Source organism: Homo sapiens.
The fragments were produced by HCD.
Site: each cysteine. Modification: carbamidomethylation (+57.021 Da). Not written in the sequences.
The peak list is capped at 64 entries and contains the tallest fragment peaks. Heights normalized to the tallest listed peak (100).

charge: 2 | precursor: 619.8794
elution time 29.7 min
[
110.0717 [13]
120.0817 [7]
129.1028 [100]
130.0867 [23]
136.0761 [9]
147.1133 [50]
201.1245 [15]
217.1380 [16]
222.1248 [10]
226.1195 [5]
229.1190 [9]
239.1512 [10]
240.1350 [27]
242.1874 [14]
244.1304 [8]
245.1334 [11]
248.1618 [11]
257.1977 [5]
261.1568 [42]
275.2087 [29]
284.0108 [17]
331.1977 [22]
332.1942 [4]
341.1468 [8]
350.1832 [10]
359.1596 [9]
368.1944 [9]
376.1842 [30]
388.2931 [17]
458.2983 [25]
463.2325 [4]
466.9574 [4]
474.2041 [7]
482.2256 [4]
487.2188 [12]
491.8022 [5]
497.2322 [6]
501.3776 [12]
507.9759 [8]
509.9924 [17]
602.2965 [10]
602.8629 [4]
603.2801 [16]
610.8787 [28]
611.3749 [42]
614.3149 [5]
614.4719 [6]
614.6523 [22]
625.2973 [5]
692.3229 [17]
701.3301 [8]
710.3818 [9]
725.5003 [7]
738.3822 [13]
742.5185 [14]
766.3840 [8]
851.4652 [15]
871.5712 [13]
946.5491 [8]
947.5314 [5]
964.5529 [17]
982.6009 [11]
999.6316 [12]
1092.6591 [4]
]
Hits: {"[-17.0265]-QKQEQLLLKK": "confident"}
Elemental formula: C56H99N15O16
Theoretical neutral mass: 1237.7394 Da
Explained intensity: 55%
Neutral mass: 1237.744 Da
Residues the ladder does not order: Q1-K2
Labelled peaks: 129.10 y1-H2O, 130.09 y1-NH3, 147.11 y1, 222.12 b2-H2O, 240.14 b2, 242.19 internal LK, 257.20 y2-H2O, 275.21 y2, 350.18 b3-H2O, 368.19 b3, 388.29 y3, 491.80 y8-NH3++, 497.23 b4, 501.38 y4, 610.88 precursor-H2O++, 611.37 precursor-H2O++ M+1, 625.30 b5, 710.38 a6, 725.50 y6-NH3, 738.38 b6, 742.52 y6, 851.47 b7, 871.57 y7, 946.55 b8-H2O, 947.53 b8-NH3, 964.55 b8, 982.60 y8-NH3, 999.63 y8